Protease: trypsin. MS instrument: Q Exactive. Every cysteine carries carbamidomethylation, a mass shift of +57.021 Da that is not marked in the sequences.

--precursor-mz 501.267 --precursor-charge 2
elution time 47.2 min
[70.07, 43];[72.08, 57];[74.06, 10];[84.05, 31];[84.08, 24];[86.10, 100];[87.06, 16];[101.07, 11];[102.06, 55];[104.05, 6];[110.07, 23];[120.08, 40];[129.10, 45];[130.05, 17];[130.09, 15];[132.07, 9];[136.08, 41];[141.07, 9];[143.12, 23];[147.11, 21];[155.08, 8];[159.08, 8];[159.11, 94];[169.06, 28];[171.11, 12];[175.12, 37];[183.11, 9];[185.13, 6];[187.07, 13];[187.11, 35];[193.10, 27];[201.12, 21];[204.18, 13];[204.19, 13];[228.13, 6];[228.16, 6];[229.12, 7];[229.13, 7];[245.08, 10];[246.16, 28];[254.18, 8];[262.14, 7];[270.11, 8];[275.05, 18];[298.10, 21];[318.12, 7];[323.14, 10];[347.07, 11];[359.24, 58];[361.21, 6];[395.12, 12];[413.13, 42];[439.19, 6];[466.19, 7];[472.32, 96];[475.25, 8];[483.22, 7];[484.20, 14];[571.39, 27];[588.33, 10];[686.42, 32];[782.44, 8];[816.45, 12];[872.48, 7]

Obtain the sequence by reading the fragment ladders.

At charge 2+, a precursor m/z of 501.267 gives a neutral mass of 1000.519 Da.

The y ions, taken from the C-terminus, build up from water plus a proton (19.018):
y1 175.12: +156.10 = R
y2 246.16: +71.04 = A
y3 359.24: +113.08 = L/I
y4 472.32: +113.08 = L/I
y5 571.39: +99.07 = V
y6 686.42: +115.03 = D
y 872.48: +186.06 = maybe W, or A + D, or E + G; order not shown
Going from the last y ion to the whole peptide (MH+): 129.05 = E

These singly charged ions give only part of the sequence: E{186.06}DVLLAR. Mass does not tell L from I, so L stands for either.

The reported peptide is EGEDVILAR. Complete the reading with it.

Gap 186.06 -> GE (186.064)
The peptide's calculated mass is 1000.519 Da.

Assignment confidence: firm, 99%
Peak annotations:
- y1, 175.12
- y2, 246.16
- y3, 359.24
- y4, 472.32
- y5, 571.39
- y6, 686.42
- y8, 872.48
- b2, 187.07
- y2-NH3, 229.13
- b2-H2O, 169.06
- b3-H2O, 298.10
- b4-H2O, 413.13
- a1, 102.06
- a2, 159.08
- int(LA), 185.13
- int(ED), 245.08
- imm(V), 72.08
- imm(E-H2O), 84.05
- imm(L/I), 86.10